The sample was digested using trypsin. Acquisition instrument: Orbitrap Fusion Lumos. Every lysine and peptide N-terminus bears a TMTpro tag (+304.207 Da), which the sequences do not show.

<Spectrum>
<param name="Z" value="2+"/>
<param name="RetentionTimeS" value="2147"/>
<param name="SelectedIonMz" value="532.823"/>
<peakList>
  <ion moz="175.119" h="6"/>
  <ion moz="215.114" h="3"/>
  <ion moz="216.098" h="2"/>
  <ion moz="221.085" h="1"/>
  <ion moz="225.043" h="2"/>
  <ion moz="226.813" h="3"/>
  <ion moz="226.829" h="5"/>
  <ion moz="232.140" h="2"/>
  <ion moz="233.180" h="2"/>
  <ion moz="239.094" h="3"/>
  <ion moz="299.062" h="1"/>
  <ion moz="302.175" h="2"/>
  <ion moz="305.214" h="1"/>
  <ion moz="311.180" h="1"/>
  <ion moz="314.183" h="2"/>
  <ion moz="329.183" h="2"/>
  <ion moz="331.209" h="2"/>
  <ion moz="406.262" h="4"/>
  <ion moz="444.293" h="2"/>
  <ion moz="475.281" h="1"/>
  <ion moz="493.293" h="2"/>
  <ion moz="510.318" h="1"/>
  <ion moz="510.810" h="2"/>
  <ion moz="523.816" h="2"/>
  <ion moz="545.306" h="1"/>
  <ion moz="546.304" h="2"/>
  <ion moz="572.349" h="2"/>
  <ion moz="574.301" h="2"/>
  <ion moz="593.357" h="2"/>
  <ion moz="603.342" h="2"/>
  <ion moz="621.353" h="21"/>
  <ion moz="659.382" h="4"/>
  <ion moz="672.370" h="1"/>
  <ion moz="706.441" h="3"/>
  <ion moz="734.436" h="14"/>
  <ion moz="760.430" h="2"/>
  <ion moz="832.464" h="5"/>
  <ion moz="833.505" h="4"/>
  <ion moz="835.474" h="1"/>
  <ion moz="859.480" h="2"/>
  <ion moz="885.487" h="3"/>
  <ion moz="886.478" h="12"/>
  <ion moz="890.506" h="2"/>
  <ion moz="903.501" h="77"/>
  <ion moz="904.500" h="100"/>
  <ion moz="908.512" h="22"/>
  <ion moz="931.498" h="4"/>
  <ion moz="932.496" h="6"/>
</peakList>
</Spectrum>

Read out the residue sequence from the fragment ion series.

The precursor, m/z 532.823 with charge state 2+, has neutral mass 1063.631 Da.

y series (read from the C-terminus; start 19.018, water plus a proton):
y1 175.119: +156.101 = R
y2 232.140: +57.021 = G
y3 331.209: +99.069 = V
y4 444.293: +113.084 = L/I
y5 572.349: +128.056 = Q
y6 659.382: +87.033 = S
MH+ - last y ion: 405.26 = T with the terminal +304.21

The b ions, taken from the N-terminus, build up from a proton (1.007):
b1 406.262: +405.255 = T with the terminal +304.21
b2 493.293: +87.031 = S
b3 621.353: +128.060 = Q
b4 734.436: +113.083 = L/I
b5 833.505: +99.069 = V
Last b ion to MH+ minus water: 213.12 = maybe G + R, or N + V; order not shown

Peptide: TSQIVGR | calculated mass: 1063.631 Da. The masses do not tell L from I, so that choice is not read from the ladders.

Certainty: confident
Assignments: y1 175.12, y2-NH3 215.11, y2 232.14, whole tag 305.21, y3-NH3 314.18, internal SQI 329.18, y3 331.21, b1 406.26, y4 444.29, b2-H2O 475.28, b2 493.29, parent-H2O++ 523.82, y5 572.35, a3 593.36, b3-H2O 603.34, b3 621.35, y6 659.38, a4 706.44, b4 734.44, b5 833.51